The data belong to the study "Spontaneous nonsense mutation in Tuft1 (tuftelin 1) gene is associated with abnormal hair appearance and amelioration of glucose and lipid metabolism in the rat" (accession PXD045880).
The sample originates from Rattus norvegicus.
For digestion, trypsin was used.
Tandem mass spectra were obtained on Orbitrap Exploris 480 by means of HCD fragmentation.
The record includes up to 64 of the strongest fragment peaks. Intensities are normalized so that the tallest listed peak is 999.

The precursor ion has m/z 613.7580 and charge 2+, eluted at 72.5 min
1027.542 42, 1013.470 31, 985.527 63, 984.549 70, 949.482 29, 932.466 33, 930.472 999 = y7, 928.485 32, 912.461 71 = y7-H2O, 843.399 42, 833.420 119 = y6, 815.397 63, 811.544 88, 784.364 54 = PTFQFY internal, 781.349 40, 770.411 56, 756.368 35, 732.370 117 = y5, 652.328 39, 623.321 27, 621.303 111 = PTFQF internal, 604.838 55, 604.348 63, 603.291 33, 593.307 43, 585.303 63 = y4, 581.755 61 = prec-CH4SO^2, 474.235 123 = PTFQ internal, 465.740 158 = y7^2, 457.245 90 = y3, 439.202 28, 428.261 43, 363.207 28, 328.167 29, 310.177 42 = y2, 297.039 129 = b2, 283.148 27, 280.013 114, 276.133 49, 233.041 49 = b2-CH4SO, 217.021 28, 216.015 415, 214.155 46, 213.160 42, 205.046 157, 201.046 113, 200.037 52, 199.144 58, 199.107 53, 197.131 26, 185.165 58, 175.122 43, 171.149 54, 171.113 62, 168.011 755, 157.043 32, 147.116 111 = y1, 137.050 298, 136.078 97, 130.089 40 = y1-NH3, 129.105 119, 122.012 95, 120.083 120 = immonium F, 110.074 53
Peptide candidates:
* C(mmts)M(ox)PTFQFYK 99%
Modified residues: methylthio (MMTS) blocking on C1 and oxidation on M2
Molecular formula: C56H79N11O14S3
Matched intensity: 39%